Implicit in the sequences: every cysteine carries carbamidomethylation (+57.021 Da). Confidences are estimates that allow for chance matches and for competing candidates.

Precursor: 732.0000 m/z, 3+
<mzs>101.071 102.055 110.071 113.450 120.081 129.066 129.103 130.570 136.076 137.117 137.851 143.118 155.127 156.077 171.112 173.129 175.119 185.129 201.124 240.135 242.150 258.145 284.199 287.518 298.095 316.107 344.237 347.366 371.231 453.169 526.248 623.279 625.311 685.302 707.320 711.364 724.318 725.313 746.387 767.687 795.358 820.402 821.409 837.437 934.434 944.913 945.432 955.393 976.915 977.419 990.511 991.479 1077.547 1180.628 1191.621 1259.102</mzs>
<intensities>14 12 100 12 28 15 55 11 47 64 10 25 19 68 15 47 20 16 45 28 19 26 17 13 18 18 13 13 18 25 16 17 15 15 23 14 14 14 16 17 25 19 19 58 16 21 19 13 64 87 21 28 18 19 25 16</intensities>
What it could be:
1. AGISEM(+15.99)FEGHQGPITGIHCH: 0.90
Molecular formula: C93H140N28O30S2
Theoretical neutral mass: 2192.9732 Da
Matched intensity: 41%
Protein: Cytoplasmic dynein 1 intermediate chain 2 (DYNC1I2, Q13409)
Location: 466-485
Order not fixed by the main ion series: A1-G2, S4-M6, F7-Q11, G12-I14, G16-I17
Peak annotations: immonium H at 110.071, y(17) 2+ isotope at 977.419, y(1) at 156.077, y(17) 2+ at 976.915, immonium F at 120.081, y(9) at 991.479, int GIS-H2O at 240.135, int GIS at 258.145, y(3) at 453.169, y(14) 2+ at 795.358, b(3) at 242.150, y(2)-H2O at 298.095, y(2) at 316.107, y(5) at 623.279, b(2) at 129.066, a(2) at 101.071, y(6) at 724.318, immonium E at 102.055

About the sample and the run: Source species: Homo sapiens. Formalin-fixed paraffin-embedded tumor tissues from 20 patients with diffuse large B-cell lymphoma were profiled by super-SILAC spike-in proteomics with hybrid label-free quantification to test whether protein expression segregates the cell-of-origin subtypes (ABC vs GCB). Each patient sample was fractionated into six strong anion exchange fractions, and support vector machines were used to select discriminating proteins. Recorded for this sample: material: formalin-fixed paraffin-embedded tumor tissue; clinical group: diffuse large B-cell lymphoma; mixed: patient tumor and super-SILAC cell line standard; extract: tryptic peptides, strong anion exchange fractionation. Peptides were fragmented with HCD.